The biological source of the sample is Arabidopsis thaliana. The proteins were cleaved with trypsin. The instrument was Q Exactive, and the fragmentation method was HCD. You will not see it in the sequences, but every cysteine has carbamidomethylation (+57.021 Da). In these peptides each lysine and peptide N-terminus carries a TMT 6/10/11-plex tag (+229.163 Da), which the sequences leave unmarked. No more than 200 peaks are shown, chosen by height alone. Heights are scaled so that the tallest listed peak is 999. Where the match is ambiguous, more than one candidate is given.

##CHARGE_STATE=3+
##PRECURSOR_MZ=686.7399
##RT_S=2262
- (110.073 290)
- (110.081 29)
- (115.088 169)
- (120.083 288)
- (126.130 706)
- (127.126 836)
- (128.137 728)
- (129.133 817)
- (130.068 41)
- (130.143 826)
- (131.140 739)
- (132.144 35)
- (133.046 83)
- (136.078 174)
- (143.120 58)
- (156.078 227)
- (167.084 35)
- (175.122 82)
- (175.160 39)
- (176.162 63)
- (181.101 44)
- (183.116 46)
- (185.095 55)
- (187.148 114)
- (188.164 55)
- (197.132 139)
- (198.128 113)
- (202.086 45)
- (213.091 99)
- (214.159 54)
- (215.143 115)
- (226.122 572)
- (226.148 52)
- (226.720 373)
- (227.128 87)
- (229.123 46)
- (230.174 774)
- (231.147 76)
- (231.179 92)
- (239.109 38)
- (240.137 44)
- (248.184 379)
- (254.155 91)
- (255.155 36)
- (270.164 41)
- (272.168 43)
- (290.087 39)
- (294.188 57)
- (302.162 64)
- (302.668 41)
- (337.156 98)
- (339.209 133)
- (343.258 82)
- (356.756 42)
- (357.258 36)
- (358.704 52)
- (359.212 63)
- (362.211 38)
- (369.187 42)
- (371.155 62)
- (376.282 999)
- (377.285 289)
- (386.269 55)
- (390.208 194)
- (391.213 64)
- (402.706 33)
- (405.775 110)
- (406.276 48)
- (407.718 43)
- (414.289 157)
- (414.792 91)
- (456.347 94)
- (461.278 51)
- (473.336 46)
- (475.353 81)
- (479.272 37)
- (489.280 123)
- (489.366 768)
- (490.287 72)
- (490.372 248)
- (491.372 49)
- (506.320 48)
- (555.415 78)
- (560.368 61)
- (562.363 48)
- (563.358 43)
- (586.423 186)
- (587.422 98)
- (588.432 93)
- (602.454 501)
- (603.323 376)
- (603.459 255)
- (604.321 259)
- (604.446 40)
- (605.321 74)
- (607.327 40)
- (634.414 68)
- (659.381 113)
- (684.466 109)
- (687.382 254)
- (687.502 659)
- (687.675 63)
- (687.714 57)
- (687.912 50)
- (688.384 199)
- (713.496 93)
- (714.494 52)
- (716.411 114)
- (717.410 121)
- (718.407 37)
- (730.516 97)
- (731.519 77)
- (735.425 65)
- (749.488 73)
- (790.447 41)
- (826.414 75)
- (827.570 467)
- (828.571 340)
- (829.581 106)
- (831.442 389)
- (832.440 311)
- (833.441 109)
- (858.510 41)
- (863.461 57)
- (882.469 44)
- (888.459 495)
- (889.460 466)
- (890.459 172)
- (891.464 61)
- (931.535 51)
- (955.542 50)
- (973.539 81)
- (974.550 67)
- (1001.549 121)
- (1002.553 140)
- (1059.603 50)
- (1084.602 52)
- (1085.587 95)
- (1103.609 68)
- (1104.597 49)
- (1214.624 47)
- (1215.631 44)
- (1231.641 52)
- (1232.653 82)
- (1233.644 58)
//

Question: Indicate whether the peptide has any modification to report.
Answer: No, none to report.

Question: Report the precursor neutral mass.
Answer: 2057.198 Da. Working: subtract the proton mass 1.00728 from the m/z, then multiply by 3.

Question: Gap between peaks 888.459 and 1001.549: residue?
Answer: A difference of 113.090 is observed; it matches leucine or isoleucine (L/I), residue mass 113.084.

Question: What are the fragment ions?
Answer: 376.282 is y1, 489.366 is y2, 602.454 is y3, 730.516 is y4, 827.570 is y5, 414.289 is y5^2, 390.208 is b1, 489.280 is b2, 603.323 is b3, 716.411 is b4, 831.442 is b5, 888.459 is b6, 1001.549 is b7, 1231.641 is b9, 713.496 is y4-NH3, 405.775 is y5-NH3^2, 1214.624 is b9-NH3, 362.211 is a1, 461.278 is a2, 973.539 is a7, 187.148 is int LT-CO, 197.132 is int LT-H2O, 198.128 is int PQ-CO, 215.143 is int LT, 226.122 is int PQ, 229.123 is int LD, 254.155 is int GLT-H2O, 272.168 is int GLT, 339.209 is int PQI, 133.046 is imm C(cam), 230.174 is tag ion, 126.130 is reporter ion, 127.126 is reporter ion, 128.137 is reporter ion, 129.133 is reporter ion, 130.143 is reporter ion, 131.140 is reporter ion, 132.144 is reporter ion isotope, 227.128 is int PQ isotope, 231.179 is tag ion isotope, 255.155 is int GLT-H2O isotope, 377.285 is y1 isotope, 391.213 is b1 isotope, 406.276 is y5-NH3^2 isotope, 414.792 is y5^2 isotope, 490.287 is b2 isotope, 490.372 is y2 isotope, 491.372 is y2 2nd isotope, 603.459 is y3 isotope, 604.321 is b3 isotope, 605.321 is b3 2nd isotope, 714.494 is y4-NH3 isotope, 731.519 is y4 isotope, 828.571 is y5 isotope, 829.581 is y5 2nd isotope, 832.440 is b5 isotope, 833.441 is b5 2nd isotope, 889.460 is b6 isotope, 890.459 is b6 2nd isotope, 891.464 is b6 3rd isotope, 974.550 is a7 isotope, 1002.553 is b7 isotope, 1215.631 is b9-NH3 isotope

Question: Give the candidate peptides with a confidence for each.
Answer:
1. CVNLDGLTEPQILK, probability 0.99

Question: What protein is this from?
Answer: NADH dehydrogenase [ubiquinone] 1 alpha subcomplex subunit 2 (At5g47890, Q9FIJ2), residues 71 to 84.

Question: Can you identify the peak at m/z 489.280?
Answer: m/z 489.280, ion b2, the first 2 residues (CV), charge 1+.

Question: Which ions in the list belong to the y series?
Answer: y1, y2, y3, y4 and y5.

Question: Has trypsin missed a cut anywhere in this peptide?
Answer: No missed cleavages.